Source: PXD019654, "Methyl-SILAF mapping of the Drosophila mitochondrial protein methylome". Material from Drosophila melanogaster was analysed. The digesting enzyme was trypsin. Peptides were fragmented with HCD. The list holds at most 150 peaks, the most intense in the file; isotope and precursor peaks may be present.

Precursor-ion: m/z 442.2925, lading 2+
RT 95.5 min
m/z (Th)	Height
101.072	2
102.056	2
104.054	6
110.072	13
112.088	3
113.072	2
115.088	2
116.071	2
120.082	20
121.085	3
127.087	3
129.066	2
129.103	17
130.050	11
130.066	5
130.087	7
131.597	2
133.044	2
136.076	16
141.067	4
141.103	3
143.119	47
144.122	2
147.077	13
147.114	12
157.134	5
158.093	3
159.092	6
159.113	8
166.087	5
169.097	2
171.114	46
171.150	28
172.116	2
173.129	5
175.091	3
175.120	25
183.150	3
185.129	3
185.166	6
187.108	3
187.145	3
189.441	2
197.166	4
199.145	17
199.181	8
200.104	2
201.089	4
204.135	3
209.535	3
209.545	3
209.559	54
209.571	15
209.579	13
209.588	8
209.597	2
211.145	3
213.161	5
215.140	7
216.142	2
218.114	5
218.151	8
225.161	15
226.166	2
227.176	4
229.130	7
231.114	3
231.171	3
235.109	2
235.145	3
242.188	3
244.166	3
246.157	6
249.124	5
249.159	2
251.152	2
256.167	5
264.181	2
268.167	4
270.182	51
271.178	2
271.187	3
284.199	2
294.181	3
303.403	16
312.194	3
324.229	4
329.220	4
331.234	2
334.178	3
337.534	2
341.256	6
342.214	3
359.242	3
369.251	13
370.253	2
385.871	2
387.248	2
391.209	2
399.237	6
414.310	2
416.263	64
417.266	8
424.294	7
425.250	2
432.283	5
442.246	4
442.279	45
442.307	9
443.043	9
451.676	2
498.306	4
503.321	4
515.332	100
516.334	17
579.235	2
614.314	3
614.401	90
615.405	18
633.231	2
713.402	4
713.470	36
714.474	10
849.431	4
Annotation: y1 at 175.120; y2 at 246.157; y3 at 359.242; y4 at 416.263; y5 at 515.332; y6 at 614.401; y7 at 713.470; b2 at 171.114; b3 at 270.182; b4 at 369.251; y1-17 at 158.093; y2-17 at 229.130; y3-17 at 342.214; y4-17 at 399.237; y5-17 at 498.306; a2 at 143.119; a3 at 242.188; a4 at 341.256; int(LA-28) at 157.134; int(VV-28) at 171.150; int(LA) at 185.129; int(LV-28) at 185.166; int(VV) at 199.145; int(LV) at 213.161; int(VVG) at 256.167; Imm-R-17 at 112.088; a2 13C at 144.122; b2 13C at 172.116; b3 13C at 271.187; b4 13C at 370.253; y4 13C at 417.266; y5 13C at 516.334; y6 13C at 615.405; y7 13C at 714.474
Peptide candidates:
1. GLVVVGLAR, confident
Modifications: none; Formula: C40H74N12O10; Share of listed intensity explained: 55%; Organism: Drosophila melanogaster; Measured neutral mass: 882.570 Da; Residues the ladder does not order: G1-L2